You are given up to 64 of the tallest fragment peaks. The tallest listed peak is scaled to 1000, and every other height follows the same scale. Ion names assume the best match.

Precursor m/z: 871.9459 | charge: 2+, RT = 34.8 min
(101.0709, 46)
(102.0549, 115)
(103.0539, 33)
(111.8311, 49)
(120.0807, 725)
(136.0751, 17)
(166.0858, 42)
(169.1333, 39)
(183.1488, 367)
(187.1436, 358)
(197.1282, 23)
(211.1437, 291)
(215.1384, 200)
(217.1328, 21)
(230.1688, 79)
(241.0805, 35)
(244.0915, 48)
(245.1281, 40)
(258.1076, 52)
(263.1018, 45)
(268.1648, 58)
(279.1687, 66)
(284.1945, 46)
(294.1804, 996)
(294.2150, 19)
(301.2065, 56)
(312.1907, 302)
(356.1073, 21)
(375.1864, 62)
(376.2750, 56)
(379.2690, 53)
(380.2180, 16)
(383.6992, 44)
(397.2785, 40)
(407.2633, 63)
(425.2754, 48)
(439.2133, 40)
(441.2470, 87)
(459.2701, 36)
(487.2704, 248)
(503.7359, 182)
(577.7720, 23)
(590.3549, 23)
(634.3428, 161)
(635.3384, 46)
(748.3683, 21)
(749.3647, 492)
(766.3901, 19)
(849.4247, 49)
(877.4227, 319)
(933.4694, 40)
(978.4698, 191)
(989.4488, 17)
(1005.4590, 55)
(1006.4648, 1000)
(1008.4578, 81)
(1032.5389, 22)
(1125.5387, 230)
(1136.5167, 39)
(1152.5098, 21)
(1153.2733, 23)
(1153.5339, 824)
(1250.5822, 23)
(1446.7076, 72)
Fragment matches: 101.0709 imm. Q, 102.0549 imm. E, 120.0807 imm. F, 166.0858 y1, 183.1488 internal PL-CO, 187.1436 internal LT-CO, 197.1282 internal LT-H2O, 211.1437 internal PL, 215.1384 internal LT, 217.1328 internal FP-CO, 230.1688 tag ion, 244.0915 internal DQ, 245.1281 internal FP, 258.1076 internal QE, 263.1018 internal FD, 279.1687 y2, 294.1804 internal PLT-H2O, 301.2065 b1, 312.1907 internal PLT, 380.2180 y3, 425.2754 internal PLTI, 487.2704 b3, 590.3549 y5, 634.3428 b4, 749.3647 b5, 849.4247 a6, 877.4227 b6, 978.4698 a7, 1006.4648 b7, 1125.5387 a8, 1136.5167 b8-NH3, 1153.5339 b8, 1250.5822 b9, 1446.7076 b11-H2O
Putative peptide: [+229.1629]-AGEFDQEFPLTIF
ID confidence: 0.99
Other candidates: none
Modifications: a TMT 6/10/11-plex tag on the N-terminus
Monoisotopic mass: 1741.8766 Da
Precursor error: +0.4 ppm
Explained intensity: 85%
Backbone bonds with an ion: 11 of 12
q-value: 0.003
Taxon: Qipengyuania flava
Peptide ends: one end was not made by the enzyme

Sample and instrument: Organism(s): Qipengyuania flava. The proteins had been digested by trypsin. The spectra come from Q Exactive Plus, and fragmentation was by HCD.